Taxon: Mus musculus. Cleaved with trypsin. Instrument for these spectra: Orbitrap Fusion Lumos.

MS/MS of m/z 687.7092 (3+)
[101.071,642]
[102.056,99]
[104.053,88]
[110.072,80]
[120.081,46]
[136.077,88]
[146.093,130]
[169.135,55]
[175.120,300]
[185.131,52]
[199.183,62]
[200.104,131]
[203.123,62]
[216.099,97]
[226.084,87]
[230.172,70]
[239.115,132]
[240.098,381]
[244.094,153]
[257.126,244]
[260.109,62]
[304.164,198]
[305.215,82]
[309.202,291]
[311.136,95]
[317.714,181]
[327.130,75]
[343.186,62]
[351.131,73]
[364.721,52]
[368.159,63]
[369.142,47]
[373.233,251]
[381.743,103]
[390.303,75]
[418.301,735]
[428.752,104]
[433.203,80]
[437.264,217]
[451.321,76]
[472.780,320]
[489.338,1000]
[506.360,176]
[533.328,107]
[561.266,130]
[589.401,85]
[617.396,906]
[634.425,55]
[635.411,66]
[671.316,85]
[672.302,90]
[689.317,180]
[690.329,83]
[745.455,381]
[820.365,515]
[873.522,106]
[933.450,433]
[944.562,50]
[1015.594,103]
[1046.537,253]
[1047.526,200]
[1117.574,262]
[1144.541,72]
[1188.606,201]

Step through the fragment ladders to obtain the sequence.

Neutral mass 2060.106 Da (precursor m/z 687.7092, 3+).

Take water plus a proton (19.018) as the start and read the y series from the C-terminus:
y1 175.120: +156.102 = R
y2 304.164: +129.044 = E
y3 433.203: +129.039 = E
y4 561.266: +128.063 = Q
y5 689.317: +128.051 = Q
y6 820.365: +131.048 = M
y7 933.450: +113.085 = L/I
y8 1046.537: +113.087 = L/I
y9 1117.574: +71.037 = A
y10 1188.606: +71.032 = A
Remaining mass between the last y ion and MH+: 872.51 = a gap (residues unknown)

From the N-terminus, the b series, with one proton (1.007) as its origin:
b1 418.301: +417.294 = L/I with the terminal +304.21
b2 489.338: +71.037 = A
b3 617.396: +128.058 = Q
b4 745.455: +128.059 = Q
b5 873.522: +128.067 = Q
b6 944.562: +71.040 = A
b7 1015.594: +71.032 = A

Result: (+304.21)-LAQQQAALLMQQEER, 2060.101 Da (calculated). Note that the steps do not separate L from I.

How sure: very high
Fragment assignments: y1 at 175.120, y2 at 304.164, y3 at 433.203, y4 at 561.266, y5 at 689.317, y6 at 820.365, y7 at 933.450, y8 at 1046.537, y9 at 1117.574, y10 at 1188.606, b1 at 418.301, b2 at 489.338, b3 at 617.396, b4 at 745.455, b5 at 873.522, b6 at 944.562, b7 at 1015.594, y5-H2O at 671.316, y5-NH3 at 672.302, a1 at 390.303, a3 at 589.401, int(AL) at 185.131, int(AQ) at 200.104, int(QQ) at 257.126, int(MQ) at 260.109, imm. Q at 101.071, imm. E at 102.056, imm. M at 104.053, cleaved tag at 305.215